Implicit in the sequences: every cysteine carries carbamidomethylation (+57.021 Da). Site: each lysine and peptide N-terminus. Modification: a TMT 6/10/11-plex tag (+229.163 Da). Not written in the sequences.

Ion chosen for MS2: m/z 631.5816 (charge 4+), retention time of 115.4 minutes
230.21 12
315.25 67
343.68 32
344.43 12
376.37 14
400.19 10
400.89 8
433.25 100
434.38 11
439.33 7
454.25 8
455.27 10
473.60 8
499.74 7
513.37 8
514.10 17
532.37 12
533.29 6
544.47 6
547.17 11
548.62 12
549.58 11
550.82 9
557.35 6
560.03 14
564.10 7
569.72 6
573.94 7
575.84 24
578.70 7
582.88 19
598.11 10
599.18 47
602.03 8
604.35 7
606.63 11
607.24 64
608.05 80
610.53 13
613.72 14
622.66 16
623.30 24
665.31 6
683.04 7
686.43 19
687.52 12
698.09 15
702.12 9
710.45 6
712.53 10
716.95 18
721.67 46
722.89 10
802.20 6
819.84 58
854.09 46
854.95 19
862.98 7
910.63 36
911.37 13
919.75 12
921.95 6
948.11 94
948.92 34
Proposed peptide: RMSDAQVQTDPVS[Phospho]IGPVGK (50%); RMSDAQVQT[Phospho]DPVSIGPVGK (30%); RMS[Phospho]DAQVQTDPVSIGPVGK (20%)
From protein: Breast carcinoma-amplified sequence 1 homolog (Bcas1, Q80YN3)
Position in protein: 613-631
Organism: Mus musculus
Neutral mass: 2522.297 Da
Interpreted peaks, taking the likeliest candidate:
433.25 → y2
948.11 → b15++
315.25 → y4++
607.24 → parent-H3PO4++++
854.09 → y15-H3PO4++ or b13-H2O++
910.63 → b14-H2O++
343.68 → y5++
686.43 → y5
376.37 → y1
919.75 → b14++
532.37 → y3
434.38 → y2 isotope
862.98 → b13++
604.35 → b3

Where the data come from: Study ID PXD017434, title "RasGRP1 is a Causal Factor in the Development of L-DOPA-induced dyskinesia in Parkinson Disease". The sample derives from Mus musculus. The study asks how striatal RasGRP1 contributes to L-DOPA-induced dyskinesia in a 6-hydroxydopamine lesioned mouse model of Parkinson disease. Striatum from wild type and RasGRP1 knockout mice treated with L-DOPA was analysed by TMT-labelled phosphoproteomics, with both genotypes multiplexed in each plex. The sample: material: striatum; treatment: L-DOPA; extract: phosphopeptide enrichment (Fe-NTA). Enzymatic digestion was performed using trypsin. Acquired on Orbitrap Fusion with CID. Fragment tolerance: 0.5 m/z.